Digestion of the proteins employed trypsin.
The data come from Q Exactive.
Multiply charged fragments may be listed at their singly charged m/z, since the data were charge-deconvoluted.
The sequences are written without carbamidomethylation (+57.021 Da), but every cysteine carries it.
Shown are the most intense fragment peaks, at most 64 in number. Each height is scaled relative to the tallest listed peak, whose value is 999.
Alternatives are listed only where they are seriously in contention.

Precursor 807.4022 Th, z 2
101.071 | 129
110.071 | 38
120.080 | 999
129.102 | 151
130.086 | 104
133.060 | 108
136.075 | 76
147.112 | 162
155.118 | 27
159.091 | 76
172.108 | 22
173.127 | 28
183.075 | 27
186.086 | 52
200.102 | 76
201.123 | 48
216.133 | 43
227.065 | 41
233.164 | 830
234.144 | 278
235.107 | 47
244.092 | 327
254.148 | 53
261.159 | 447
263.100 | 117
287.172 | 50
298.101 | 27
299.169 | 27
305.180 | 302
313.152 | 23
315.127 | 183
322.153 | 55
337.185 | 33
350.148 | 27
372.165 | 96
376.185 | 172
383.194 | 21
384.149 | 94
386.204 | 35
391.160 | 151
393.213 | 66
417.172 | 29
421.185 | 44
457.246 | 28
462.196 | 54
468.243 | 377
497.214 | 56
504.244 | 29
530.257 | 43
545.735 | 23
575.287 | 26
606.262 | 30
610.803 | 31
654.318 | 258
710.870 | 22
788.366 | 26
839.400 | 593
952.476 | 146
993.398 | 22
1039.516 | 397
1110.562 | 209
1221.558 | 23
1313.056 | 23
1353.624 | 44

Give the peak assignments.
y1 at 147.112, y2 at 234.144, y3 at 305.180, y4 at 468.243, y5 at 654.318, y7 at 839.400, y8 at 952.476, y9 at 1039.516, y10 at 1110.562, b2 at 261.159, b3 at 376.185, b4 at 504.244, y1-H2O at 129.102, y1-NH3 at 130.086, y2-H2O at 216.133, y3-H2O at 287.172, y11-H2O++ at 610.803, a2 at 233.164, int QA-CO at 172.108, int SI-CO at 173.127, int GQ at 186.086, int QA at 200.102, int SI at 201.123, int YA at 235.107, int DQ at 244.092, int FD at 263.100, int IGQ at 299.169, int DQA at 315.127, int WY-CO at 322.153, int WY at 350.148, int GQW at 372.165, int SIGQ at 386.204, int FDQ at 391.160, int WYA at 421.185, int FDQA at 462.196, imm. Q at 101.071, imm. F at 120.080, imm. Y at 136.075, imm. W at 159.091

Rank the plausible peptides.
{"LFDQASIGQWYASK": "high"}

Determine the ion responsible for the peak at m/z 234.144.
It is y2 at m/z 234.144: the last 2 residues (SK), charge 1+.